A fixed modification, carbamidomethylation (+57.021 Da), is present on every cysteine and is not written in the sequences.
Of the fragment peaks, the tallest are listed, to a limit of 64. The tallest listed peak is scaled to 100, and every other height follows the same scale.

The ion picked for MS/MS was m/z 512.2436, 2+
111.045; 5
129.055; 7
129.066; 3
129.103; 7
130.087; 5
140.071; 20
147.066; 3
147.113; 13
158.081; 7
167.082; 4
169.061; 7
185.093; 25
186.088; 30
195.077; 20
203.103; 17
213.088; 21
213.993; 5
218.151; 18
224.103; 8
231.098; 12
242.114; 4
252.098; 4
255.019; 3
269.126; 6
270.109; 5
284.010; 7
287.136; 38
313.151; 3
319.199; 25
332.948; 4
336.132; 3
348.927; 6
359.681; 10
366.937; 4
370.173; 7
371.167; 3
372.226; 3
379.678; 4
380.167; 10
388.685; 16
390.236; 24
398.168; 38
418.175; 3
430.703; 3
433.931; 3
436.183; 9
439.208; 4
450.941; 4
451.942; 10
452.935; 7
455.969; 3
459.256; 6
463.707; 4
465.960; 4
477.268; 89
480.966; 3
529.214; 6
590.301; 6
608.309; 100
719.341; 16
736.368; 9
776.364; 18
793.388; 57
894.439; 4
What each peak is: y1-H2O at 129.103 | y1-NH3 at 130.087 | y1 at 147.113 | int. GQ at 186.088 | a2 at 203.103 | b2-H2O at 213.088 | y2 at 218.151 | b2 at 231.098 | int. TGQ-H2O at 269.126 | b3-H2O at 270.109 | int. TGQ at 287.136 | y3 at 319.199 | y7-H2O++ at 359.681 | y4-H2O at 372.226 | y8-NH3++ at 388.685 | y4 at 390.236 | b4-H2O at 398.168 | int. TGQM at 418.175 | y9-NH3++ at 439.208 | y5-H2O at 459.256 | y5 at 477.268 | b5-H2O at 529.214 | y6-H2O at 590.301 | y6 at 608.309 | y7-NH3 at 719.341 | y7 at 736.368 | y8-NH3 at 776.364 | y8 at 793.388 | y9 at 894.439
Possible identities: {"ETGQMSATAK": 0.99}
Modifications: none | Elemental formula: C40H70N12O17S | Precursor error: +2.3 ppm | Bond coverage: 9 of 9 | Protein match: Retinol-binding protein 4 (RBP4, P02753) | Precursor neutral mass: 1022.473 Da

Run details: Organism: Homo sapiens. For these spectra the fragmentation method was HCD.